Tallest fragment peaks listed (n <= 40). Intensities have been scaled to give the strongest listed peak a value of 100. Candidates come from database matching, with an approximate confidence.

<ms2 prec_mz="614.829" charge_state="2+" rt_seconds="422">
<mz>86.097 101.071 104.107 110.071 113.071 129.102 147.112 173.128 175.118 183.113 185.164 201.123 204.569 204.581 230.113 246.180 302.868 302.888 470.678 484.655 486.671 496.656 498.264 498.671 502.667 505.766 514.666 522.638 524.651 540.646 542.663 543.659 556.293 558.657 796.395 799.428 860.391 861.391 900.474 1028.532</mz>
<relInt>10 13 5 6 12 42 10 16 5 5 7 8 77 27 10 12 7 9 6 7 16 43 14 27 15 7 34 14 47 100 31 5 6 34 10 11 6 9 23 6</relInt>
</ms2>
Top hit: VTQTSTIHDVK
Chance of being right: 99%
Other contenders: none
Formula: C52H89N15O19; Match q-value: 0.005; Protein match: Trans-2,3-enoyl-CoA reductase-like (Tecrl, Q8BFZ1); Residues: 77-87; Species: Mus musculus; Stretches of unproven order: V1-T2, S5-I7, H8-D9
Annotated peaks: imm(L/I) 86.10, imm(Q) 101.07, imm(H) 110.07, y1-H2O 129.10, y1 147.11, a2 173.13, b2-H2O 183.11, b2 201.12, y2 246.18, y4 498.26, y9-H2O^2 505.77, y10-H2O^2 556.29, y7 799.43, y8 900.47, y9 1028.53

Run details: The sample comes from Mus musculus. Conditions of this sample: treatment: anti-DBT antibody pull-down. Protease used: trypsin. Instrument: Q Exactive, HCD.